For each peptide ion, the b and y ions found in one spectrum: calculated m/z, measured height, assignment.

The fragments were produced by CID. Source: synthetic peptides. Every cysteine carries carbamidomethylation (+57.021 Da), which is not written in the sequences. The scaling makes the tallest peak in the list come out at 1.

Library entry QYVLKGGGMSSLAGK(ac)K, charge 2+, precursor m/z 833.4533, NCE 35
292.129 : 0.040 = b2
317.218 : 0.040 = y2
374.240 : 0.250 = y3
391.198 : 0.200 = b3
445.277 : 0.070 = y4
460.747 : 0.020 = y9^2
467.744 : 0.020 = b9^2
489.258 : 0.030 = y10^2
504.282 : 0.070 = b4
517.769 : 0.040 = y11^2
558.361 : 0.050 = y5
581.816 : 0.130 = y12^2
611.318 : 0.020 = b12^2
632.377 : 0.040 = b5
638.358 : 0.090 = y13^2
645.393 : 0.210 = y6
646.837 : 0.050 = b13^2
675.348 : 0.020 = b14^2
687.892 : 0.160 = y14^2
689.398 : 0.060 = b6
732.425 : 0.110 = y7
746.420 : 0.090 = b7
760.401 : 0.110 = b15^2
769.424 : 0.160 = y15^2
803.441 : 0.040 = b8
863.466 : 0.060 = y8
920.487 : 0.170 = y9
934.482 : 0.030 = b9
977.508 : 0.160 = y10
1021.514 : 0.020 = b10
1034.530 : 1.000 = y11
1108.546 : 0.010 = b11
1162.625 : 0.270 = y12
1221.630 : 0.030 = b12
1275.709 : 0.160 = y13
1292.667 : 0.040 = b13
1349.688 : 0.040 = b14
1374.777 : 0.020 = y14
1519.794 : 0.030 = b15
1537.841 : 0.030 = y15

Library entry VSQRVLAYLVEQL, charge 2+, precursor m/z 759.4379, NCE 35
260.160 : 0.130 = y2
342.214 : 0.020 = b6^2
389.203 : 0.220 = y3
459.264 : 0.030 = b8^2
471.267 : 0.130 = b4
488.271 : 0.230 = y4
515.806 : 0.190 = b9^2
565.340 : 0.280 = b10^2
570.336 : 0.100 = b5
601.356 : 0.590 = y5
602.358 : 0.220 = y10^2
629.861 : 0.260 = b11^2
666.388 : 0.050 = y11^2
683.420 : 0.460 = b6
693.891 : 0.840 = b12^2
709.904 : 0.040 = y12^2
754.457 : 0.080 = b7
764.419 : 0.010 = y6
835.456 : 0.240 = y7
917.520 : 1.000 = b8
948.540 : 0.060 = y8
1030.604 : 0.710 = b9
1047.609 : 0.020 = y9
1129.673 : 0.970 = b10
1258.715 : 0.350 = b11

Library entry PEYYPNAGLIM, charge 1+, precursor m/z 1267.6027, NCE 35
390.166 : 0.020 = b3
553.229 : 0.060 = b4
650.282 : 0.020 = b5
715.381 : 0.730 = y7
764.325 : 0.090 = b6
835.362 : 0.200 = b7
878.444 : 0.190 = y8
892.384 : 0.130 = b8
1005.468 : 0.470 = b9
1041.507 : 0.070 = y9
1118.552 : 1.000 = b10

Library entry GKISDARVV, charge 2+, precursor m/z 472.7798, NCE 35
186.124 : 0.450 = b2
217.155 : 0.020 = y2
286.656 : 0.020 = b6^2
299.208 : 0.340 = b3
323.680 : 0.020 = y6^2
364.706 : 0.040 = b7^2
373.256 : 0.070 = y3
380.222 : 0.030 = y7^2
386.240 : 0.080 = b4
414.240 : 0.260 = b8^2
444.293 : 0.780 = y4
501.267 : 0.300 = b5
559.320 : 0.200 = y5
572.304 : 0.020 = b6
646.352 : 1.000 = y6
728.405 : 0.050 = b7
759.436 : 0.990 = y7
827.473 : 0.050 = b8

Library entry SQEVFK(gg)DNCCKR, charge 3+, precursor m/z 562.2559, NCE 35
216.098 : 0.080 = b2
345.140 : 0.040 = b3
369.163 : 0.040 = y5^2
426.676 : 0.030 = y6^2
444.209 : 0.020 = b4
547.745 : 0.040 = y7^2
621.279 : 0.250 = y8^2
670.814 : 0.170 = y9^2
735.335 : 1.000 = y10^2
737.318 : 0.010 = y5

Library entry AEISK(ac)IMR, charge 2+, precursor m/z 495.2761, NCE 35
175.119 : 0.150 = y1
201.087 : 0.460 = b2
286.158 : 0.050 = b5^2
295.178 : 0.030 = y4^2
306.159 : 0.380 = y2
314.171 : 0.220 = b3
395.236 : 0.980 = y6^2
401.203 : 0.120 = b4
419.243 : 0.290 = y3
459.758 : 0.050 = y7^2
571.309 : 0.140 = b5
589.349 : 0.200 = y4
676.381 : 0.980 = y5
684.393 : 0.260 = b6
789.465 : 1.000 = y6
815.433 : 0.260 = b7

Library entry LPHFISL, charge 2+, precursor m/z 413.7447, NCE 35
132.102 : 0.250 = y1
211.144 : 0.030 = b2
219.134 : 0.780 = y2
304.681 : 0.020 = b5^2
332.218 : 0.090 = y3
348.203 : 0.300 = b3
357.203 : 0.050 = y6^2
479.286 : 0.020 = y4
495.271 : 0.140 = b4
608.355 : 1.000 = b5
616.345 : 0.030 = y5
695.388 : 0.820 = b6
713.398 : 0.170 = y6

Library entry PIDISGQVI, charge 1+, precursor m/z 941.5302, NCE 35
326.171 : 0.100 = b3
439.255 : 0.110 = b4
503.282 : 0.020 = y5
526.287 : 0.080 = b5
583.309 : 0.040 = b6
616.366 : 0.030 = y6
711.367 : 0.370 = b7
731.393 : 0.020 = y7
810.436 : 1.000 = b8

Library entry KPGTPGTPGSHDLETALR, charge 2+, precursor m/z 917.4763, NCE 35
288.203 : 0.010 = y2
359.240 : 0.020 = y3
384.224 : 0.090 = b4
397.214 : 0.010 = b9^2
460.288 : 0.180 = y4
481.277 : 0.020 = b5
521.270 : 0.010 = y9^2
538.298 : 0.030 = b6
549.781 : 0.020 = y10^2
589.330 : 0.100 = y5
598.307 : 0.190 = y11^2
623.315 : 0.020 = b13^2
639.346 : 0.190 = b7
648.831 : 0.080 = y12^2
677.341 : 0.020 = y13^2
687.836 : 0.020 = b14^2
702.414 : 0.720 = y6
725.868 : 0.450 = y14^2
736.399 : 0.020 = b8
738.360 : 0.020 = b15^2
773.878 : 0.060 = b16^2
776.392 : 0.230 = y15^2
793.420 : 0.020 = b9
804.902 : 0.280 = y16^2
817.441 : 0.130 = y7
830.420 : 0.050 = b17^2
853.429 : 0.610 = y17^2
880.452 : 0.170 = b10
954.500 : 0.160 = y8
1017.511 : 0.030 = b11
1041.532 : 0.020 = y9
1098.554 : 0.080 = y10
1132.538 : 0.360 = b12
1195.607 : 1.000 = y11
1245.622 : 0.060 = b13
1296.654 : 0.060 = y12
1353.676 : 0.110 = y13
1374.665 : 0.110 = b14
1450.729 : 0.680 = y14
1551.776 : 0.030 = y15
1608.798 : 0.120 = y16
1659.834 : 0.070 = b17
1705.850 : 0.020 = y17